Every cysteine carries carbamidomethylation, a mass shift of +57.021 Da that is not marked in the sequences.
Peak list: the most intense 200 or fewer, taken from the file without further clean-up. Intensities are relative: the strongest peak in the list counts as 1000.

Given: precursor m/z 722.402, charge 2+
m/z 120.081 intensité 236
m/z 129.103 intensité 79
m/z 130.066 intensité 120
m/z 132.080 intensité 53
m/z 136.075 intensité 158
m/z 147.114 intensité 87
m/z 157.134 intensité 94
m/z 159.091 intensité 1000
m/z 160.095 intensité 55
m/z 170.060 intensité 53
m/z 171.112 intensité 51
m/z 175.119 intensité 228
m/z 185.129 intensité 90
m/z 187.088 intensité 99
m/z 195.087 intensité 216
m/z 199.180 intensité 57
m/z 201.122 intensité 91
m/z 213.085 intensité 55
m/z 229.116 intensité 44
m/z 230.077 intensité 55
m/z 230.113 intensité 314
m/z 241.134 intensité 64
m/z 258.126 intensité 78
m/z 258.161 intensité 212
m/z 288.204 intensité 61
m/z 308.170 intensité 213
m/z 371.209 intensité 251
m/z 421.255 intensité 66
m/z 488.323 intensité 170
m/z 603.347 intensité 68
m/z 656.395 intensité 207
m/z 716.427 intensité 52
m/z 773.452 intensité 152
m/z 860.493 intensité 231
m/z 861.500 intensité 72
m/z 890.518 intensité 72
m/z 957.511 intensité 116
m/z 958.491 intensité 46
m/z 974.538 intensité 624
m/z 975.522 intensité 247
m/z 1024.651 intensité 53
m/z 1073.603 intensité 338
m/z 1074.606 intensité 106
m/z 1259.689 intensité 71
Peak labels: a2 = 157.134; W immonium = 159.091; W immonium 13C = 160.095; internal GL = 171.112; y1 = 175.119; b2 = 185.129; internal SI = 201.122; internal AW = 258.126; y2 = 288.204; b3 = 371.209; y4 = 488.323; y5 = 603.347; y6 = 716.427; y7 = 773.452; y8 = 860.493; y8 13C = 861.500; y9-17 = 957.511; y9 = 974.538; y10 = 1073.603; y10 13C = 1074.606; y11 = 1259.689
Putative IDs:
1. LAWVNSGLDSILR, 99%
Backbone bonds with an ion: 10 of 12
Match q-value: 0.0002
Neutral mass: 1442.789 Da
Stretches of unproven order: L1-A2, S10-I11

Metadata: In terms of species, the sample is from Rattus norvegicus. Protein digestion was performed with trypsin. The measurements were made on Q Exactive.